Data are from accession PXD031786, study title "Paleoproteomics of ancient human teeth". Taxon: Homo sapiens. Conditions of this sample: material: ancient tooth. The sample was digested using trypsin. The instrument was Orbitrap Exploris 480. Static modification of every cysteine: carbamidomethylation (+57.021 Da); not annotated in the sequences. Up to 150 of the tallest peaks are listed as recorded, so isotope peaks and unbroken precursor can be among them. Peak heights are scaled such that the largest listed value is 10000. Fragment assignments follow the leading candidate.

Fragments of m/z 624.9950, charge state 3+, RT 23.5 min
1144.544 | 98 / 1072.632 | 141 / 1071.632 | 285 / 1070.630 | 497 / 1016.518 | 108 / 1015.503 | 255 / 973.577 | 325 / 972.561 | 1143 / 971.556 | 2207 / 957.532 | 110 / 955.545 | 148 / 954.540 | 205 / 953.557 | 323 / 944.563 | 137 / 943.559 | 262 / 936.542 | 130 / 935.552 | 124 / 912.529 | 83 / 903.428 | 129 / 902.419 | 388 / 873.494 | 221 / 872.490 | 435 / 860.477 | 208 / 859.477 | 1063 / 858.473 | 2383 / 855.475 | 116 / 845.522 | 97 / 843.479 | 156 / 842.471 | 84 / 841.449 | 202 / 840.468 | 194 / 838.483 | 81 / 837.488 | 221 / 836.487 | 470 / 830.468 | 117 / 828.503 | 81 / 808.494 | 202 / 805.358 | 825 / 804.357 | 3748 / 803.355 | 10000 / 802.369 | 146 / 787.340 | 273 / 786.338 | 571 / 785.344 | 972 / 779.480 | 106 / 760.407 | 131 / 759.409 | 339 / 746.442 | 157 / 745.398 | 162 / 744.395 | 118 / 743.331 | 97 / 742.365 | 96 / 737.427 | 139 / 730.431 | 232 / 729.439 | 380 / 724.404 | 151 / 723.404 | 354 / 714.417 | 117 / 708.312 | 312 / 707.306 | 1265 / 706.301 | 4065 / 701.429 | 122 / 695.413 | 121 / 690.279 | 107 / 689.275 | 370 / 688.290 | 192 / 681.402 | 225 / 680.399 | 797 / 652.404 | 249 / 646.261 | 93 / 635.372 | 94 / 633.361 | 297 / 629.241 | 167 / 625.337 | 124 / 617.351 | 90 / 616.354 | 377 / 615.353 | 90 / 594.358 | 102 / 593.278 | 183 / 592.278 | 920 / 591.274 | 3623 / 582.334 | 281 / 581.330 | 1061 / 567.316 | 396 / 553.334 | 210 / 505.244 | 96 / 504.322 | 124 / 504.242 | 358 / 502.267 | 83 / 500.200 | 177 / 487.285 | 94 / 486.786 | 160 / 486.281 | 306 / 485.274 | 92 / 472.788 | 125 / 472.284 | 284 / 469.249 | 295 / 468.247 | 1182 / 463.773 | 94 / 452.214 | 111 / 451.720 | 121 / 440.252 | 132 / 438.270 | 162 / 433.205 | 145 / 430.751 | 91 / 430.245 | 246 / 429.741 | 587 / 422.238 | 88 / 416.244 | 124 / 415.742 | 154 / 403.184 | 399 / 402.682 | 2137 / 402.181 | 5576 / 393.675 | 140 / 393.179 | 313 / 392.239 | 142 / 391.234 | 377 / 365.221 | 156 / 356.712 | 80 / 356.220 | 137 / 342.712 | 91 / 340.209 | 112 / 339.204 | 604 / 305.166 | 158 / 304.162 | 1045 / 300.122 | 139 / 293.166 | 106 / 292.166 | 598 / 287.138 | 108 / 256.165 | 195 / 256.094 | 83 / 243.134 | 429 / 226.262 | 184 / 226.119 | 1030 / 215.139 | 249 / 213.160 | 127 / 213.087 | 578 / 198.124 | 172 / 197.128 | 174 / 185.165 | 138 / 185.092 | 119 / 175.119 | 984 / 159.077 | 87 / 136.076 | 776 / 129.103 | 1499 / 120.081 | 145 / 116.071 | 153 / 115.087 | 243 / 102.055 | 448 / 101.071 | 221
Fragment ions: y1 = 175.119, y2 = 304.162, y3 = 433.205, y4 = 504.242, y5 = 591.274, y6 = 706.301, y7 = 803.355, y7++ = 402.181, y8 = 902.419, y8++ = 451.720, y9 = 1015.503, y10 = 1144.544, b2 = 292.166, b3 = 391.234, b6++ = 365.221, b7 = 858.473, b7++ = 429.741, b8 = 971.556, b8++ = 486.281, b9 = 1070.630, y2-NH3 = 287.138, y6-H2O = 688.290, y6-NH3 = 689.275, y7-H2O = 785.344, y7-H2O++ = 393.179, b7-H2O = 840.468, b7-NH3 = 841.449, b8-NH3 = 954.540, a8 = 943.559, internal SA = 159.077, internal PN(+0.98)-CO = 185.092, internal IV-CO = 185.165, internal VP = 197.128, internal PQ-CO = 198.124, internal PN(+0.98) = 213.087, internal IV = 213.160, internal LE-CO = 215.139, internal PQ = 226.119, internal LE = 243.134, internal PN(+0.98)S = 300.122, internal PQL = 339.204, internal LEI = 356.220, internal VPQL = 438.270, internal PQLE = 468.247, internal PN(+0.98)SAE = 500.200, internal PQLEI = 581.330, internal PN(+0.98)SAEE = 629.241, internal PQLEIV = 680.399, imm. Q = 101.071, imm. E = 102.055, imm. Y = 136.076, b2 13C = 293.166, y2 13C = 305.166, internal PQL 13C = 340.209, b3 13C = 392.239, y7++ 13C = 402.682, y7++ 13C2 = 403.184, b7++ 13C = 430.245, internal PQLE 13C = 469.249, b8++ 13C = 486.786, b8++ 13C2 = 487.285, y4 13C = 505.244, internal PQLEI 13C = 582.334, y5 13C = 592.278, y5 13C2 = 593.278, internal PQLEIV 13C = 681.402, y6-NH3 13C = 690.279, y6 13C = 707.306, y6 13C2 = 708.312, y7 13C = 804.357, y7 13C2 = 805.358, b7 13C = 859.477, b7 13C2 = 860.477, y8 13C = 903.428, a8 13C = 944.563, b8-NH3 13C = 955.545, b8 13C = 972.561, b9 13C = 1071.632, b9 13C2 = 1072.632
Sequence: YKVPQLEIVPN(+0.98)SAEER (98%)
Molecular formula: C83H133N21O28 | Monoisotopic mass: 1871.9629 Da | Intensity explained: 82% | Protein match: Alpha-S1-casein (CSN1S1, P02662) | Neutral mass: 1871.963 Da | Stretches of unproven order: Y1-K2, P4-L6